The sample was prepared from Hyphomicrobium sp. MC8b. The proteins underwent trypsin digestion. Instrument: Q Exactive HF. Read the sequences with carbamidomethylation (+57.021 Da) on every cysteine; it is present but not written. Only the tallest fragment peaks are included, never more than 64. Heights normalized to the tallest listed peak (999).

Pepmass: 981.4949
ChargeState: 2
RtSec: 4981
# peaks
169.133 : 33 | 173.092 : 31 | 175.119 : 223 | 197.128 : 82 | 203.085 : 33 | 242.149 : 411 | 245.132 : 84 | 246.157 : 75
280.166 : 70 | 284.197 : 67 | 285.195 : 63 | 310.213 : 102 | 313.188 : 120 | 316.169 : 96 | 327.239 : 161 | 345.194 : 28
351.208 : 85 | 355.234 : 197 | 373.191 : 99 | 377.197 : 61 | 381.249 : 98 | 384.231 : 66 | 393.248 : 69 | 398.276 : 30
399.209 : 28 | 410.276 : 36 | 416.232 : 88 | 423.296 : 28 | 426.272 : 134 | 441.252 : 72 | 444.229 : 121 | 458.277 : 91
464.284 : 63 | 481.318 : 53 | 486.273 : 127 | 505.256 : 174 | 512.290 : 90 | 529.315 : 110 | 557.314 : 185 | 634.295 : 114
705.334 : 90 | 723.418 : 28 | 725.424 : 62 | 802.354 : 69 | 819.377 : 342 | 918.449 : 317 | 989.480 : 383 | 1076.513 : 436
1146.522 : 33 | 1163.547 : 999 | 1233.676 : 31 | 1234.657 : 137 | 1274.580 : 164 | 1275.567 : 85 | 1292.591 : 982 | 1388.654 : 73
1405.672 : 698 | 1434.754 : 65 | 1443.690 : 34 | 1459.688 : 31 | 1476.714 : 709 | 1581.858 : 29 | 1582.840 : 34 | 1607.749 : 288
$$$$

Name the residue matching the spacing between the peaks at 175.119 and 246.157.
A difference of 71.038 is observed; it matches alanine (A), residue mass 71.037.

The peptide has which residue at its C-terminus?
Arginine (R).

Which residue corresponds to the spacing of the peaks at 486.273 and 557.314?
A gap of 71.041 fits alanine (A), residue mass 71.037.

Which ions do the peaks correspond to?
m/z 175.119: y1+
m/z 246.157: y2+
m/z 377.197: y3+
m/z 505.256: y4+
m/z 634.295: y5+
m/z 705.334: y6+
m/z 819.377: y7+
m/z 918.449: y8+
m/z 989.480: y9+
m/z 1076.513: y10+
m/z 1163.547: y11+
m/z 1292.591: y12+
m/z 1405.672: y13+
m/z 1476.714: y14+
m/z 1607.749: y15+
m/z 242.149: b3+
m/z 355.234: b4+
m/z 486.273: b5+
m/z 557.314: b6+
m/z 802.354: y7-NH3+
m/z 1146.522: y11-NH3+
m/z 1274.580: y12-H2O+
m/z 1275.567: y12-NH3+
m/z 1388.654: y13-NH3+
m/z 1459.688: y14-NH3+
m/z 327.239: a4+
m/z 458.277: a5+
m/z 529.315: a6+
m/z 203.085: int(MA)
m/z 245.132: int(LM)
m/z 284.197: int(GLL)
m/z 316.169: int(LMA)

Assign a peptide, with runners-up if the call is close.
- AGLLMALESSAVNAEQMAR (prob. 0.99)

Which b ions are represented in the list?
b3, b4, b5 and b6.

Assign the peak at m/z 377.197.
m/z 377.197, ion y3+, the last 3 residues (MAR), charge 1+.

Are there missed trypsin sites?
No missed cleavages.

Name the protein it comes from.
Predicted Zn-dependent peptidase (SAMN04488557_2876, A0A1I7NQC7, Hyphomicrobium facile), residues 341 to 359 (shared; other genes: 1).